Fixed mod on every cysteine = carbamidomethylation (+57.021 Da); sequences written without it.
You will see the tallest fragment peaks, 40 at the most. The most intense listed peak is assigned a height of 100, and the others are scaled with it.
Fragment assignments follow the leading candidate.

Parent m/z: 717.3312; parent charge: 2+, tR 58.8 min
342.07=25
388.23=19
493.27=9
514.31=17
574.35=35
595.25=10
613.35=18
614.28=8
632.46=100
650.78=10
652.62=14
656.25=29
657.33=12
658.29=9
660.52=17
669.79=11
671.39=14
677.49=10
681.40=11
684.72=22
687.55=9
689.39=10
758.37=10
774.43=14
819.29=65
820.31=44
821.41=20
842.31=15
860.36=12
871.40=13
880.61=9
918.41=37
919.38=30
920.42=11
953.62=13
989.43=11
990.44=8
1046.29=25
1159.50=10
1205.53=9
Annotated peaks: y3 (388.23); y4 (574.35); y5 (687.55); y6 (774.43); b8 (860.36); b9 (1046.29); b10 (1159.50); b8-H2O (842.31)
Match: [+42.0106]-SADDNDSLWLQK
ID confidence: high
Also possible: none in contention
Modified residues: acetylation on the N-terminus | Calculated monoisotopic mass: 1432.6470 Da | Mass error: +0.6 ppm | Explained intensity: 18% | Bonds covered: 5 of 11 | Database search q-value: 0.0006 | Taxon: Trypanosoma cruzi | Order not fixed by the main ion series: S1-D6, Q11-K12

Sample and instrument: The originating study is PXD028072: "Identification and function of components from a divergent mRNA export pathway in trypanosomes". Organism(s): Trypanosoma cruzi Dm28c. Sample conditions: strain: Dm28c; genotype: wild type. The digest was prepared with trypsin. Spectra were acquired on LTQ Orbitrap XL ETD. Fragment tolerance: 0.5 m/z.